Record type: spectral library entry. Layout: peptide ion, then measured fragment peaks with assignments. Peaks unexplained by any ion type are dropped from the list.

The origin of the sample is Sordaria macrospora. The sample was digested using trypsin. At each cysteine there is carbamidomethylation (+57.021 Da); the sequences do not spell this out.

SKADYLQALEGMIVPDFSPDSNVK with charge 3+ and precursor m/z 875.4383
185.092 23 internal SP
213.087 74 internal PD
242.149 14 internal LQ
360.154 11 internal PDF
447.186 27 internal PDFS
447.255 62 y4
513.232 21 internal PDSNV
565.256 17 b5
654.315 11 b12++
659.339 188 y6
678.341 24 b6
746.370 127 y7
806.395 24 b7
877.431 39 b8
893.438 178 y8
1008.463 110 y9
1087.496 42 y10-H2O
1089.526 11 b20++
1105.518 999 y10
1119.564 33 b10
1159.576 10 b11-NH3
1176.594 100 b11
1204.593 97 y11
1289.609 16 b12-H2O
1307.635 220 b12
1420.725 52 b13
ID confidence: 99%

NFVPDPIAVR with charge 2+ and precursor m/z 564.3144
86.097 86 Imm-L/I
88.040 18 Imm-D
120.081 77 Imm-F
175.119 55 y1
185.091 12 internal PD-CO
213.087 48 internal PD
234.124 480 a2
245.091 28 b2-NH3
262.118 381 b2
278.183 21 y5++
282.181 18 internal PIA
343.175 89 b3-H2O
344.160 76 b3-NH3
361.186 357 b3
384.223 35 y7++
494.263 10 internal PDPIA
538.337 10 y5-NH3
555.361 999 y5
670.386 31 y6
750.407 14 y7-NH3
767.440 818 y7
866.509 114 y8
ID confidence: 99%

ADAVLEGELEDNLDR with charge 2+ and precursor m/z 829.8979
143.118 49 internal AV-CO
171.113 38 internal AV
175.119 156 y1
185.165 34 internal VL-CO
187.071 97 b2
213.160 37 internal VL
215.139 30 internal LE-CO
230.114 36 a3
243.134 71 internal LE
258.109 561 b3
284.196 16 internal AVL
286.141 76 internal DAV
290.146 37 y2
300.156 68 internal LEG
329.182 193 a4
357.177 274 b4
399.224 44 internal DAVL
429.196 38 internal LEGE
442.265 65 a5
470.261 62 b5
517.274 238 y4
571.310 19 a6
599.307 17 b6
632.300 159 y5
761.344 211 y6
785.368 17 b8
874.429 296 y7
985.457 21 y8-H2O
1003.468 140 y8
1042.478 35 y9-H2O
1043.466 21 y9-NH3
1060.490 999 y9
1171.534 150 y10-H2O
1189.534 829 y10
1285.585 17 y11-NH3
1302.626 783 y11
1401.693 46 y12
ID confidence: 99%

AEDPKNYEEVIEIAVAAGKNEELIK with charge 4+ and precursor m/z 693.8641
201.087 631 b2
260.197 110 y2
314.170 377 internal EIA
316.113 197 b3
356.218 97 internal IEI
427.256 100 internal IEIA
632.300 152 internal PKNYE
700.332 109 b12-H2O++
745.405 149 y6
761.350 244 internal PKNYEE
799.452 147 y15++
818.369 212 b7
930.542 270 y8
947.413 235 b8
1001.561 540 y9
1072.592 999 y10
1076.452 931 b9
1171.655 364 y11
1175.517 316 b10
1242.683 688 y12
1355.781 480 y13
1467.827 107 y14-NH3
1484.840 665 y14
1700.823 692 b15
ID confidence: 99%